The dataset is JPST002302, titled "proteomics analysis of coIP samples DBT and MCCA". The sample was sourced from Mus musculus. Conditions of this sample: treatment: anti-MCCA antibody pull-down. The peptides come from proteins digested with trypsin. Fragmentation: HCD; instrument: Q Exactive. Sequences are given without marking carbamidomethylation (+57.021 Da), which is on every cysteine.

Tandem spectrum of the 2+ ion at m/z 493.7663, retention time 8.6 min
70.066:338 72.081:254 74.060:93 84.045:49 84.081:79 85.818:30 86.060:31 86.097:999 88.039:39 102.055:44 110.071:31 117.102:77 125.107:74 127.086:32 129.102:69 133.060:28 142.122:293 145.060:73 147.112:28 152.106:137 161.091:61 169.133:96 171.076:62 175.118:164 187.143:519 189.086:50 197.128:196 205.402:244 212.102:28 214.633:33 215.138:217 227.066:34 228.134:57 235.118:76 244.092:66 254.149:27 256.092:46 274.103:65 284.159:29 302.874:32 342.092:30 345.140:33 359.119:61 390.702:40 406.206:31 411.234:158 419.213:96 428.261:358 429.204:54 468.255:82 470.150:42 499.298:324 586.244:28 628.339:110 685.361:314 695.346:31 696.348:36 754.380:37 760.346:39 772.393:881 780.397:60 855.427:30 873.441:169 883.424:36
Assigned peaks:
m/z 70.07: P immonium
m/z 72.08: V immonium
m/z 74.06: T immonium
m/z 84.05: E-18 immonium
m/z 86.10: L/I immonium
m/z 102.06: E immonium
m/z 145.06: int SG
m/z 161.09: int TS-28
m/z 171.08: int TS-18
m/z 175.12: y1
m/z 187.14: a2
m/z 189.09: int TS
m/z 197.13: b2-18
m/z 215.14: b2
m/z 254.15: int PGV
m/z 256.09: int SGE-18
m/z 274.10: int SGE
m/z 284.16: b3-18
m/z 345.14: int SGEA
m/z 411.23: y4-17
m/z 428.26: y4
m/z 499.30: y5
m/z 628.34: y6
m/z 685.36: y7
m/z 754.38: y8-18
m/z 772.39: y8
m/z 855.43: y9-18
m/z 873.44: y9
Possible sequences:
  LTSGEAPGVR, probability 0.99
Modifications: none
Elemental formula: C41H71N13O15
Error: -1.2 ppm
Intensity explained: 71%
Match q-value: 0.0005
Taxon: Mus musculus
Neutral mass: 985.518 Da